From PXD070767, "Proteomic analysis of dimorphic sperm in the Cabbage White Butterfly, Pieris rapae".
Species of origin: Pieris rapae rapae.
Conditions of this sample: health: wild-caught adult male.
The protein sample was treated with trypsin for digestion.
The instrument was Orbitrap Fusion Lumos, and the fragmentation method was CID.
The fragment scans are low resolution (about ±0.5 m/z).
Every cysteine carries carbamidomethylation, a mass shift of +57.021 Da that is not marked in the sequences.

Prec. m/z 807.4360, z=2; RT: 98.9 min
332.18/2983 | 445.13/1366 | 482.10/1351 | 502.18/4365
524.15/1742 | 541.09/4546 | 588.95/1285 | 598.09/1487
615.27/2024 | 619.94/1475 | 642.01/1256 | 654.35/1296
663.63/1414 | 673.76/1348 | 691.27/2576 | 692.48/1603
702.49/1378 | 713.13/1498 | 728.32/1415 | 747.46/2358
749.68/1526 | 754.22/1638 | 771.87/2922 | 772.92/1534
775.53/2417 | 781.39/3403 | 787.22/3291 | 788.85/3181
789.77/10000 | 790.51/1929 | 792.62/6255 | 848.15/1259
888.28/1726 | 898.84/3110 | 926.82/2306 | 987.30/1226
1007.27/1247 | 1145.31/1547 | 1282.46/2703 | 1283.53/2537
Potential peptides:
1) (+42.01)-SNIQLQCLLGIQGK, probable, 90%
Modified residues: acetylation on the N-terminus; Precursor mass error: -2.0 ppm; Bond coverage: 7 of 13; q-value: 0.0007; Measured neutral mass: 1612.857 Da
Fragment matches:
mz,ion
332.18,y3
445.13,y4
502.18,y5
598.09,b5
615.27,y6
728.32,y7
888.28,y8
1282.46,b11
1283.53,b11 isotope